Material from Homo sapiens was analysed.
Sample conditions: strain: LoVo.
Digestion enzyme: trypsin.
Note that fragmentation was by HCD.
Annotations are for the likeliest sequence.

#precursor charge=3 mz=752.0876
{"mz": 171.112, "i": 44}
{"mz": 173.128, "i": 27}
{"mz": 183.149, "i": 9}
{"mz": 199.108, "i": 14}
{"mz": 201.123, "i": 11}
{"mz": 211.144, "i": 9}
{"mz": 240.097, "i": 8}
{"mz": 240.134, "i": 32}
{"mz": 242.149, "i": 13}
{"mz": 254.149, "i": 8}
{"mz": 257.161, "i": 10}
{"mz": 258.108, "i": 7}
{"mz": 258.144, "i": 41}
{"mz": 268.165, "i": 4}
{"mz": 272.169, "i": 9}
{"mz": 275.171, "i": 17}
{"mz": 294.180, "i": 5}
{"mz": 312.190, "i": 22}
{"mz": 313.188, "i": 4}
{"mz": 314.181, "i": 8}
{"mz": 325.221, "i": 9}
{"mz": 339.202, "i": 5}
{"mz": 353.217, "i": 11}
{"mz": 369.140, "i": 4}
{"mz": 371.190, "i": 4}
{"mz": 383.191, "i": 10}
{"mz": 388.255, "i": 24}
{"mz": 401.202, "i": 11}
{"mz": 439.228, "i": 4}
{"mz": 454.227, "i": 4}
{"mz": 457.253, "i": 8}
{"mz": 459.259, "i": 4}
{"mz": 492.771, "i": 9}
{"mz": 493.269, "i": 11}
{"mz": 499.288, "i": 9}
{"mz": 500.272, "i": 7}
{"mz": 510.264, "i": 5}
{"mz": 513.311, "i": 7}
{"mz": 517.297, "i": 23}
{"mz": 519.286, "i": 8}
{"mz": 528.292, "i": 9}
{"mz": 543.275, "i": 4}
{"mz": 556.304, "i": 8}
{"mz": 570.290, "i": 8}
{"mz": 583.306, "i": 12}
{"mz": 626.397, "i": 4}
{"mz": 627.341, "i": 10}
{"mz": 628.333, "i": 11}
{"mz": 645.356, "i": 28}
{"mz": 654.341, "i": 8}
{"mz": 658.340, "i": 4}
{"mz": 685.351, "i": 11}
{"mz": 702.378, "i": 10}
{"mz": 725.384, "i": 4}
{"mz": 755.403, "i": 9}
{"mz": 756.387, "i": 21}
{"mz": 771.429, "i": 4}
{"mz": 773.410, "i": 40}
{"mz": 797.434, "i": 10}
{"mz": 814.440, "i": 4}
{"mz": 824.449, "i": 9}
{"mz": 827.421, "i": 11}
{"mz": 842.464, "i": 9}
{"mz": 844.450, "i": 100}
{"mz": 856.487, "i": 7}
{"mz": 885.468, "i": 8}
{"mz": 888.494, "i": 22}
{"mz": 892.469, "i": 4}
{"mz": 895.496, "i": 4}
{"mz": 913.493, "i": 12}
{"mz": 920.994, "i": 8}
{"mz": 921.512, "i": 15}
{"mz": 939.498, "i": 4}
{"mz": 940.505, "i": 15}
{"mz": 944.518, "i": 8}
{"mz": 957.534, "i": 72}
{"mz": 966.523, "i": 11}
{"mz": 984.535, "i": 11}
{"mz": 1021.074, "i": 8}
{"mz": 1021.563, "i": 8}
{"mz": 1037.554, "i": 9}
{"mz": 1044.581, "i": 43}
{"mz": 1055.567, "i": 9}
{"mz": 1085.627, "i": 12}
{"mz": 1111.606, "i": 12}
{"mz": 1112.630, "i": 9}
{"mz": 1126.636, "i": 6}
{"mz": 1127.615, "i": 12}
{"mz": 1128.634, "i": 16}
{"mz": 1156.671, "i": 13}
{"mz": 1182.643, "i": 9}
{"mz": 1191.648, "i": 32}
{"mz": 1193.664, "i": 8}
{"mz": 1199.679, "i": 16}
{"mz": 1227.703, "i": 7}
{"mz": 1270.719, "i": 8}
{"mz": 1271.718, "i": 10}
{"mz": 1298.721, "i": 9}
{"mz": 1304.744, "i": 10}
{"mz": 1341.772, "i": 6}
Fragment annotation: 275.171 (y2 +QK); 388.255 (y3 +L); 517.297 (y4 +E); 645.356 (y5 +Q); 773.410 (y6 +Q); 844.450 (y7 +A); 957.534 (y8 +L); 1128.634 (y9 +K(carb)); 1199.679 (y10 +A); 1270.719 (y11 +A); 171.112 (b2 +VA); 258.144 (b3 +S); 500.272 (b5 +IE); 658.340 (b7 +TG); 771.429 (b8 +L); 842.464 (b9 +A); 913.493 (b10 +A); 984.535 (b11 +A); 1055.567 (b12 +A); 257.161 (y2-18); 499.288 (y4-18); 627.341 (y5-18); 628.333 (y5-17); 755.403 (y6-18); 756.387 (y6-17); 827.421 (y7-17); 940.505 (y8-17); 1111.606 (y9-17); 556.304 (y9-17^2); 1182.643 (y10-17); 240.134 (b3-18); 353.217 (b4-18); 583.306 (b6-18); 824.449 (b9-18); 966.523 (b11-18); 1037.554 (b12-18); 1127.615 (parent^2); 173.128 (internal SI-28); 201.123 (internal SI); 240.097 (internal QE-18); 242.149 (internal LQ); 258.108 (internal QE); 313.188 (internal LAQ); 314.181 (internal AAK(carb)); 371.190 (internal QEL); 401.202 (internal ASIE); 1271.718 (y11+i)
Proposed peptide: VASIETGLAAAAAK(carb)LAQQELQK, firm
Mods: carbamylation on K14; From protein: Histone lysine demethylase PHF8 (PHF8, Q9UPP1); Position in protein: 902-923; Protein's organism: Homo sapiens; Precursor neutral mass: 2253.241 Da; Order not shown by the fragments: V1-A2, I4-E5, T6-G7, Q21-K22